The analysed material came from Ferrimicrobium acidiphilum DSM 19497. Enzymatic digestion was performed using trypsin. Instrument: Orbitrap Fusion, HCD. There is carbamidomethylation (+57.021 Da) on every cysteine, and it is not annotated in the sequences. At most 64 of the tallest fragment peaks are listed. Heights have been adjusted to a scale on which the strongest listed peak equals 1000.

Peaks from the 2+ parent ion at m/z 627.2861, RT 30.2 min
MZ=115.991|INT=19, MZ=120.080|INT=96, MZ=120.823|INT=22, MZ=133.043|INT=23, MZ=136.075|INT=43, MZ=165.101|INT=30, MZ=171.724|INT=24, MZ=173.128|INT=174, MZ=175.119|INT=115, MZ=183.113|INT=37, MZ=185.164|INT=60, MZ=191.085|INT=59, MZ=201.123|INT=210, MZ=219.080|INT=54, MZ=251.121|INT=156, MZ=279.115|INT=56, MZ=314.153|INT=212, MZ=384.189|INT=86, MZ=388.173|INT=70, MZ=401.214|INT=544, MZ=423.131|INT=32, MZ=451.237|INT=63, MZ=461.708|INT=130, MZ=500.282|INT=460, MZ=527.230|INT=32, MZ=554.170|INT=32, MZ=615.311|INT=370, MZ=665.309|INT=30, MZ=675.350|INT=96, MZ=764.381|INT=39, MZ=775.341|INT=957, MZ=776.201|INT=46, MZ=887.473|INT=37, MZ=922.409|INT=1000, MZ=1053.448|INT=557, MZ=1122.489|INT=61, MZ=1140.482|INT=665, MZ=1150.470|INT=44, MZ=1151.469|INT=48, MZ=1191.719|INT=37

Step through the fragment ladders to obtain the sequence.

Taking the precursor at m/z 627.2861 with its charge of 2+, we get a neutral mass of 1252.558 Da.

From a start of water plus a proton (19.018), the y ions read from the C-terminal end:
y1 175.119: +156.101 = R
y3 401.214: +226.095 = a mass that would fit E + P
y4 500.282: +99.068 = V
y5 615.311: +115.029 = D
y6 775.341: +160.030 = C(+57.02)
y7 922.409: +147.068 = F
y8 1053.448: +131.039 = M
y9 1140.482: +87.034 = S
Interval from the last y ion to the full peptide (MH+): 113.08 = L/I

Partial sequence: LSMFCDV{226.095}R. L = Leu or Ile.

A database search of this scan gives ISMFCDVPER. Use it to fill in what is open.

226.095 = PE (calculated 226.095)
The whole peptide comes to 1252.558 Da, against 1252.558 measured.

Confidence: high, 99%
Fragment matches:
y1	175.119
y3	401.214
y4	500.282
y5	615.311
y6	775.341
y6++	388.173
y7	922.409
y7++	461.708
y8	1053.448
y8++	527.230
y9	1140.482
b2	201.123
y3-NH3	384.189
b2-H2O	183.113
b3-H2O	314.153
a2	173.128
internal SM-CO	191.085
internal SM	219.080
internal MF-CO	251.121
internal MF	279.115
internal FCD	423.131
internal MFCD	554.170
immonium F	120.080
immonium C(cam)	133.043